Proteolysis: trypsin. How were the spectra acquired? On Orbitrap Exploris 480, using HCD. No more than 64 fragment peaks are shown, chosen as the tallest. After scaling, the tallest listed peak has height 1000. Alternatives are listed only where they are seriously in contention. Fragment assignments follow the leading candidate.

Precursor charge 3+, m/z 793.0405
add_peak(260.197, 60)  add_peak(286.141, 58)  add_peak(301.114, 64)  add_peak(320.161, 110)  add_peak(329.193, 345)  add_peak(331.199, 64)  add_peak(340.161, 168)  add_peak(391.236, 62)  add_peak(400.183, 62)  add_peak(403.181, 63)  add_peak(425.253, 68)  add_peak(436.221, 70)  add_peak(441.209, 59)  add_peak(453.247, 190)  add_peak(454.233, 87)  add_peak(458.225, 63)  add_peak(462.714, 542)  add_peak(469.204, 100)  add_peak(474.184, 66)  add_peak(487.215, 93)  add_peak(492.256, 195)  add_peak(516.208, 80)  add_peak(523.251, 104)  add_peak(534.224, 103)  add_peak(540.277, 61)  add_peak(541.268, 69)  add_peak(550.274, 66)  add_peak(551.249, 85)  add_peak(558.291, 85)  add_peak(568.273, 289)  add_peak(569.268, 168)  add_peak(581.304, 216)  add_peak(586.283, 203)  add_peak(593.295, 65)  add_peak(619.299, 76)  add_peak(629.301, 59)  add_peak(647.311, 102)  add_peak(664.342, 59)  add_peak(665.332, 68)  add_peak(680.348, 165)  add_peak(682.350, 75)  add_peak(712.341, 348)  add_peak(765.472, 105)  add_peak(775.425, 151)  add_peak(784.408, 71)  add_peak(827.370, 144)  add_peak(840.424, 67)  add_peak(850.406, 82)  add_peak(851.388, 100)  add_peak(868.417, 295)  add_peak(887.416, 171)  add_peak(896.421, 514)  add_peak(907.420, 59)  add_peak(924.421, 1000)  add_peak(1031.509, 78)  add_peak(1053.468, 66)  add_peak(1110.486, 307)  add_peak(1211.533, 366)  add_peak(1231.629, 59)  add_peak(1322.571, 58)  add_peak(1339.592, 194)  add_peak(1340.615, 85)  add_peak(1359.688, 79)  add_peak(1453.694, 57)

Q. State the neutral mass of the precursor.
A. (m/z − 1.00728) × 3 = 2376.100 Da.

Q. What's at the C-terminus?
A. R (arginine).

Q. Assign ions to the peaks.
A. {"924.421": "y8", "462.714": "y8++", "896.421": "y17++", "1211.533": "y11", "712.341": "y6", "329.193": "y3", "1110.486": "y10", "568.273": "b6-H2O", "581.304": "int PGANIQ", "586.283": "b6", "492.256": "y4", "1339.592": "y12", "453.247": "int PGANI", "887.416": "y17-H2O++", "340.161": "int PGAN", "827.370": "y7", "469.204": "b5-H2O", "487.215": "b5", "558.291": "a6", "665.332": "b7-H2O", "1053.468": "y9", "301.114": "int GEN", "400.183": "b4", "907.420": "b10-H2O", "286.141": "b3", "1322.571": "y12-NH3", "1453.694": "b15"}

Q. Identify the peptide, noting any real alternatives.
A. VGENSVPGANIQTGEPDGYYPGR [secure, 99%]

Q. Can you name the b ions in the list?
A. b3, b4, b5, b6 and b15.